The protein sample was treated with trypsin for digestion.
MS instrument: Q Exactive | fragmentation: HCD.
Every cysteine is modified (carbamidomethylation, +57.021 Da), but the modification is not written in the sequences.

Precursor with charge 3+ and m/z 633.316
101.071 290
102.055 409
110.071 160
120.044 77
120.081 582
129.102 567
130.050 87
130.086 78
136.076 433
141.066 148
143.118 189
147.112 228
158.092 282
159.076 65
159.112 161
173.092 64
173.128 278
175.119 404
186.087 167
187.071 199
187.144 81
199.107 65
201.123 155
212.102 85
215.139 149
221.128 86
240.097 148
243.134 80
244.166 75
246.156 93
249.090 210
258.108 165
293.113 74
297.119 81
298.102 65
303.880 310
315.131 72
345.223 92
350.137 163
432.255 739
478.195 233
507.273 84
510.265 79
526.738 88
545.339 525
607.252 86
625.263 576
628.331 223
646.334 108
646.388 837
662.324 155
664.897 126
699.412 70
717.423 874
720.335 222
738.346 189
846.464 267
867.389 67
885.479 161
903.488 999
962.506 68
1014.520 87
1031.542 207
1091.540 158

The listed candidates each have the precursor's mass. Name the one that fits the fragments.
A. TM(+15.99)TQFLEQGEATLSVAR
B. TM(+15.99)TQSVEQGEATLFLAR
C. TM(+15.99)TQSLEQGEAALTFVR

A
The b and y ions that match come to 16 for A, 5 for B and 4 for C.

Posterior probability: 99%
Peak annotations:
175.119	y(1)
246.156	y(2)
345.223	y(3)
432.255	y(4)
545.339	y(5)
646.388	y(6)
717.423	y(7)
846.464	y(8)
903.488	y(9)
1031.542	y(10)
249.090	b(2)
350.137	b(3)
478.195	b(4)
625.263	b(5)
738.346	b(6)
867.389	b(7)
158.092	y(1)-NH3
699.412	y(7)-H2O
885.479	y(9)-H2O
1014.520	y(10)-NH3
507.273	y(10)-H2O²⁺
628.331	y(12)-H2O²⁺
607.252	b(5)-H2O
720.335	b(6)-H2O
159.076	int. GE-CO
173.092	int. AT
173.128	int. LS-CO
186.087	int. QG
187.071	int. GE
187.144	int. TL-CO
201.123	int. LS
215.139	int. TL
240.097	int. EQ-H2O
243.134	int. LE
258.108	int. EQ
297.119	int. EQG-H2O
315.131	int. EQG
101.071	imm Q
102.055	imm E
120.081	imm F